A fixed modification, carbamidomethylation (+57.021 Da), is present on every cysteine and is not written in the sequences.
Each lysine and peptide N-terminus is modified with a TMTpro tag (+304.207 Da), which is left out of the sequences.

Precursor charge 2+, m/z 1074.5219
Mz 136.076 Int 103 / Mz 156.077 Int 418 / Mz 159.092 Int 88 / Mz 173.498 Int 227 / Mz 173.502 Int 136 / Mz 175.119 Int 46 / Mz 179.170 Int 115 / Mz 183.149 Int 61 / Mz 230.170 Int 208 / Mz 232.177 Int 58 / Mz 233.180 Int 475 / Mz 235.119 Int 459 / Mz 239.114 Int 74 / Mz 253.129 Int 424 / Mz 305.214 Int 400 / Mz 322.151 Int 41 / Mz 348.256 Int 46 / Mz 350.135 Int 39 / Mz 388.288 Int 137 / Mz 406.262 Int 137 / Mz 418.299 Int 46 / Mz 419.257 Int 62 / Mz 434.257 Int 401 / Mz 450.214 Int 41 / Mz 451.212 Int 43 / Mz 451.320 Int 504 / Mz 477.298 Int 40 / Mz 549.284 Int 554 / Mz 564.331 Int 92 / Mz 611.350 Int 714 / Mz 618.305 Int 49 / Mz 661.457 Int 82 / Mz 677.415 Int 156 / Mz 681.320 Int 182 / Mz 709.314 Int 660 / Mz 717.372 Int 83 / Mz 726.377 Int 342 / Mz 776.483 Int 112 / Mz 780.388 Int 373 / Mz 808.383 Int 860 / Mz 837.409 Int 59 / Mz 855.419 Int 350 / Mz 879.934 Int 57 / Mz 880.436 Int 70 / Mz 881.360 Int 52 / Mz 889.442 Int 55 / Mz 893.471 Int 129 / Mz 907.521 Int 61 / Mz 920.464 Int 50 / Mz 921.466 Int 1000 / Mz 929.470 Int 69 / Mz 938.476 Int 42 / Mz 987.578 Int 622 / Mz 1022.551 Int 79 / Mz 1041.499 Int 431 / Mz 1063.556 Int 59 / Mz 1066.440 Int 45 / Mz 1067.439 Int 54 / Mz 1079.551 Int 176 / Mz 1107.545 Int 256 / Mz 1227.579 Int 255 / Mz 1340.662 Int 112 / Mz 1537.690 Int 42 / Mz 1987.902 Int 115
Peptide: EDCVLWWEDCK 99%
Mods: only the fixed ones
Formula: C83[13C]14H144N18[15N]4O28S2
Calculated mass: 2147.0313 Da
Intensity explained: 60%
Cleavages seen: 10 of 10
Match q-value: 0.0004
From protein: Folate receptor 1 (Adult), isoform CRA_b (Folr1, A6I6X2)
Protein positions: 135-145
Species: Rattus norvegicus
Measured neutral mass: 2147.029 Da
Order not fixed by the main ion series: none
Annotated peaks: W immonium 159.09, tag ion 305.21, a1 406.26, b1 434.26, y1 451.32, b2 549.28, y2 611.35, a3 681.32, b3 709.31, y3 726.38, a4 780.39, b4 808.38, y4-H2O 837.41, y4 855.42, a5 893.47, b5 921.47, y5 1041.50, a6 1079.55, b6 1107.55, y6 1227.58, y7 1340.66, b9 1537.69

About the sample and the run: Sample source (organism): Rattus norvegicus. Experimental condition: material: whole brain. Enzyme used for proteolysis: trypsin. Spectra were recorded on Orbitrap Fusion using HCD fragmentation.